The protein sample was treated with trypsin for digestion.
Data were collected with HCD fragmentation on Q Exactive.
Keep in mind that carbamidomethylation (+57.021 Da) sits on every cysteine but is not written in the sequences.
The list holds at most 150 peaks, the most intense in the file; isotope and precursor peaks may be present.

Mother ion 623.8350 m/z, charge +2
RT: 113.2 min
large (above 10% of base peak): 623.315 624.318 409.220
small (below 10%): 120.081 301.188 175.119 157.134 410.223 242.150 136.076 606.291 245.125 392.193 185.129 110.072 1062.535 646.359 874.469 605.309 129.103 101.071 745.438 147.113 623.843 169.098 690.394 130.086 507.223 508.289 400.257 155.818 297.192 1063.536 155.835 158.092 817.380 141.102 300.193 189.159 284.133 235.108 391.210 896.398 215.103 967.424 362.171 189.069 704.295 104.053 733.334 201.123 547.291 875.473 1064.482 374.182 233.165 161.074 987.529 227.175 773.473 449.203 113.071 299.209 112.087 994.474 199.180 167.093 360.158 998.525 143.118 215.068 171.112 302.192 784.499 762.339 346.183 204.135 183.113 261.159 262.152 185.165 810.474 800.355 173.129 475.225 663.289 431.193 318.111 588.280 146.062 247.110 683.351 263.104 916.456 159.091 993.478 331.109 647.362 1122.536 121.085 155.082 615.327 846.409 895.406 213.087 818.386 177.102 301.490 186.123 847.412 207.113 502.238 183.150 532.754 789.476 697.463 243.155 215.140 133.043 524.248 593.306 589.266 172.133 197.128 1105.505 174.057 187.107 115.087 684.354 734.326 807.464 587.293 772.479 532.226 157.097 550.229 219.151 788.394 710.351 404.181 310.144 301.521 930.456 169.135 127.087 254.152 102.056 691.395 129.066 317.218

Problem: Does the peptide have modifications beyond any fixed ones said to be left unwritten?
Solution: Yes, it bears oxidation on M8.

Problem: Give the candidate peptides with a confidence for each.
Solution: {"ALGMEVVM[Oxidation]VPGK": "fairly high"}

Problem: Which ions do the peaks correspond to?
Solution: 147.113 (y1 +K), 204.135 (y2 +G), 301.188 (y3 +P), 400.257 (y4 +V), 547.291 (y5 +M[Oxidation]), 646.359 (y6 +V), 745.438 (y7 +V), 874.469 (y8 +E), 1062.535 (y10 +GM), 185.129 (b2 +AL), 242.150 (b3 +G), 502.238 (b5 +ME), 129.103 (y1-H2O), 130.086 (y1-NH3), 186.123 (y2-H2O), 187.107 (y2-NH3), 810.474 (y8-CH4SO), 157.134 (a2), 615.327 (p-NH3^2), 254.152 (int. VPG), 318.111 (int. GME), 346.183 (int. VVM[Oxidation]), 360.158 (int. MEV), 475.225 (int. EVVM[Oxidation]), 102.056 (immonium E), 104.053 (immonium M), 243.155 (b3 iso1), 302.192 (y3 iso1), 647.362 (y6 iso1), 875.473 (y8 iso1), 1063.536 (y10 iso1)

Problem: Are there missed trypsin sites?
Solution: No missed cleavages.

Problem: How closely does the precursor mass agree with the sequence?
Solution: Calc. m/z 623.8303, error +7.5 ppm.

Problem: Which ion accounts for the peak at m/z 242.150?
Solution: m/z 242.150: b3, the first 3 residues (ALG), charge 1+.

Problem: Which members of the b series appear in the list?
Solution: b2, b3 and b5.